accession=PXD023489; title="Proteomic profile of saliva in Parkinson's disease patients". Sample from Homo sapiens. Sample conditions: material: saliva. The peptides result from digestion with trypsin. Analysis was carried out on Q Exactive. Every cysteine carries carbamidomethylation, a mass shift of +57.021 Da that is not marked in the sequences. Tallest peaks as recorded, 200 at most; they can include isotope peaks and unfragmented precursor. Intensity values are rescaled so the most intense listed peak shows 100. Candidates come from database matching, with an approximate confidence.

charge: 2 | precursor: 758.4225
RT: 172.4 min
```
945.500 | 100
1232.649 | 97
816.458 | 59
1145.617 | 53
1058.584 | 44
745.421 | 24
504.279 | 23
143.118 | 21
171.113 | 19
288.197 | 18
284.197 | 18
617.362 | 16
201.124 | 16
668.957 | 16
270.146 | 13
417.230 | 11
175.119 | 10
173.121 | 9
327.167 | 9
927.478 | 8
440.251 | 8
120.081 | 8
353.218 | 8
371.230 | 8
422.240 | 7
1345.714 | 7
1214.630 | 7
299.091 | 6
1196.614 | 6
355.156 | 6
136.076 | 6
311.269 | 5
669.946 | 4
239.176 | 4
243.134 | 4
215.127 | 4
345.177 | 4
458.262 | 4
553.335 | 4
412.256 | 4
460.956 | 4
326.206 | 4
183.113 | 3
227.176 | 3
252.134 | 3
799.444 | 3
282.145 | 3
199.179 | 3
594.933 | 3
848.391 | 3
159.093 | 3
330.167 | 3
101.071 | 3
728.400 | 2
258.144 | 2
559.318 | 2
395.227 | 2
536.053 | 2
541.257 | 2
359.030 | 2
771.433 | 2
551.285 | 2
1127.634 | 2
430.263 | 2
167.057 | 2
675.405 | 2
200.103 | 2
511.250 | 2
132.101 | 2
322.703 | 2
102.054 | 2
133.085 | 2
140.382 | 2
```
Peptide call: GLISSIEAQLSELR
Probability correct: 0.99
PTMs: none; Theoretical neutral mass: 1514.8304 Da; Mass error: +0.0 ppm; Share of listed intensity explained: 73%; Backbone bonds with an ion: 10 of 13; Protein match: Keratin, type I cytoskeletal 13 (KRT13, P13646); Organism: Homo sapiens; Measured neutral mass: 1514.830 Da; Specificity: one end was not made by the enzyme; Stretches of unproven order: G1-L2, S11-L13
Peak identities: 101.071 [immonium Q] | 102.054 [immonium E] | 143.118 [a(2)] | 171.113 [b(2)] | 175.119 [y(1)] | 183.113 [int(IS-H2O)] | 199.179 [int(LI-CO)] | 200.103 [int(AQ)] | 201.124 [int(IS)] | 227.176 [int(LI)] | 243.134 [int(IE)] | 284.197 [b(3)] | 330.167 [int(SIE)] | 353.218 [b(4)-H2O] | 371.230 [b(4)] | 430.263 [a(5)] | 440.251 [b(5)-H2O] | 458.262 [b(5)] | 504.279 [y(4)] | 553.335 [b(6)-H2O] | 617.362 [y(5)] | 728.400 [y(6)-NH3] | 745.421 [y(6)] | 771.433 [b(8)] | 816.458 [y(7)] | 945.500 [y(8)] | 1058.584 [y(9)] | 1145.617 [y(10)] | 1214.630 [y(11)-H2O] | 1232.649 [y(11)]